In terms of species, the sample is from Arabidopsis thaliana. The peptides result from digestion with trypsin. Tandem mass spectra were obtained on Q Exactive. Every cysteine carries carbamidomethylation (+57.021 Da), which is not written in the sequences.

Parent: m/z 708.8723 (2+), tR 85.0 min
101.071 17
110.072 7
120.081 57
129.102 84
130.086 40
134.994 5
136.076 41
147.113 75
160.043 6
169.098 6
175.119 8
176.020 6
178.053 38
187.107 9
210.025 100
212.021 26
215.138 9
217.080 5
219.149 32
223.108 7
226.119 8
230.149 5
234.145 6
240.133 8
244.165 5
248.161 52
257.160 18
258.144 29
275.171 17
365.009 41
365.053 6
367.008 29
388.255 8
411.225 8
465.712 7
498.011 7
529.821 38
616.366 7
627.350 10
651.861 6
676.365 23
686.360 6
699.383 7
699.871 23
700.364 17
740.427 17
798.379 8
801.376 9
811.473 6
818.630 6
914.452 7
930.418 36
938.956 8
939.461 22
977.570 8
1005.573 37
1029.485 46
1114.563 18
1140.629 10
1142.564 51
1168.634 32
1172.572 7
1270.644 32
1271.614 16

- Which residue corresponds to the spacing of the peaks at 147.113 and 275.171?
  Gap of 128.058 observed, consistent with residue mass 128.059 for glutamine (Q).

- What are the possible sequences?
  1) DVSERVDEVLQK (99%)

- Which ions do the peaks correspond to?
  129.102: y1-18 | 147.113: y1 | 1142.564: b10 | 1029.485: b9 | 130.086: y1-17 | 930.418: b8 | 258.144: y2-17 | 699.871: parent-18(2+) | 257.160: y2-18 | 275.171: y2 | 101.071: imm Q | 187.107: a2 | 801.376: b7 | 388.255: y3 | 616.366: y5 | 465.712: b8(2+)